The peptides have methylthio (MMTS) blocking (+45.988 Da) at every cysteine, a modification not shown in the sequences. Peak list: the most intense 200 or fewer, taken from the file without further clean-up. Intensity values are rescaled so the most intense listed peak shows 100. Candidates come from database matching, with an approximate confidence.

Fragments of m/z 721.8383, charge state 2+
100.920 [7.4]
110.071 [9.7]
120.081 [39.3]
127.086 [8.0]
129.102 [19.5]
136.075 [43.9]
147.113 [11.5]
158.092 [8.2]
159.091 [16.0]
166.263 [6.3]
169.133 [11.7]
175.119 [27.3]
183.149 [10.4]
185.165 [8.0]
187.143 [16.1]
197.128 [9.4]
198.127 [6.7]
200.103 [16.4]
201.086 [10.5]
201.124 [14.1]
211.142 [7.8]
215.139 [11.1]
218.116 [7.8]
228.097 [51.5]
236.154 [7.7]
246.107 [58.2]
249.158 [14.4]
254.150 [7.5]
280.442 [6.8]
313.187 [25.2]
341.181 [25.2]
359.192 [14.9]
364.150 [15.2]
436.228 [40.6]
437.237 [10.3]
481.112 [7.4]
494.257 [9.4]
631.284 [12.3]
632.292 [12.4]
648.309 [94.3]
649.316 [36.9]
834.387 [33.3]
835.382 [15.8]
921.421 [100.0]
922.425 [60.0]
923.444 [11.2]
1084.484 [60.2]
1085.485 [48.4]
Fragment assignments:
y1 +R	175.119
y3 +NF	436.228
y5 +PD	648.309
y6 +W	834.387
y7 +S	921.421
y8 +Y	1084.484
b3 +SGT	246.107
b4 +L	359.192
y1-NH3	158.092
y5-NH3	631.284
b3-H2O	228.097
b4-H2O	341.181
a3	218.116
internal TL-CO	187.143
internal TL-H2O	197.128
internal TL	215.139
F immonium	120.081
Y immonium	136.075
W immonium	159.091
y5+i	649.316
y7+i	922.425
y8+i	1085.485
Suggested sequence: SGTLYSWPDNFR
Probability: 0.99
Theoretical neutral mass: 1441.6626 Da
Precursor error: -0.4 ppm
Observed mass: 1441.662 Da
Order taken from the database: S1-T3, P8-D9, N10-F11

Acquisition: The sample under study is from Diaphorina citri. The peptides come from proteins digested with trypsin. Instrument of acquisition: Q Exactive.